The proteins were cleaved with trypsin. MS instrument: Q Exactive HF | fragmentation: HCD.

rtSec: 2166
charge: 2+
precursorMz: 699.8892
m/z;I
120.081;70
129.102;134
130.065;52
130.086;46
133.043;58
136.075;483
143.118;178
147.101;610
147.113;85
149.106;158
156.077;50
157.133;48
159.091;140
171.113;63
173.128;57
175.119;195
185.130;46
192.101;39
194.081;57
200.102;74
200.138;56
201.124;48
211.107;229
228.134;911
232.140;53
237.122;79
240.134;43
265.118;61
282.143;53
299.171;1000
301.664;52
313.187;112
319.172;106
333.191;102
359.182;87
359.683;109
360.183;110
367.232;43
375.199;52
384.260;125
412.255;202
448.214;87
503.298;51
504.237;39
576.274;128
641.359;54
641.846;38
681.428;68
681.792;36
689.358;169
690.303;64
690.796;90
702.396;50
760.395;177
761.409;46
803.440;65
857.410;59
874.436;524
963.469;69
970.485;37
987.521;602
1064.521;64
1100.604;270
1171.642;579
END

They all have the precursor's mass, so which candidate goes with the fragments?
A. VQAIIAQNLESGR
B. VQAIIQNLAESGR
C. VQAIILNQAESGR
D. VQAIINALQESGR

(D)

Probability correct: 0.99
Identified fragments: 175.119 = y1, 232.140 = y2, 319.172 = y3, 448.214 = y4, 576.274 = y5, 689.358 = y6, 760.395 = y7, 874.436 = y8, 987.521 = y9, 1100.604 = y10, 1171.642 = y11, 228.134 = b2, 299.171 = b3, 412.255 = b4, 857.410 = y8-17, 970.485 = y9-17, 641.846 = y12-17(2+), 211.107 = b2-17, 282.143 = b3-17, 200.138 = a2, 384.260 = a4, 157.133 = int. AI-28, 185.130 = int. AI, 200.102 = int. QA, 313.187 = int. QAI
Probable co-eluting peptide: GIYTC[+57.0215]TAQGIWK [z=2] - 147.113 = y1, 171.113 = b2, 333.191 = y2, 503.298 = y4, 702.396 = y6, 803.440 = y7, 963.469 = y8, 1064.521 = y9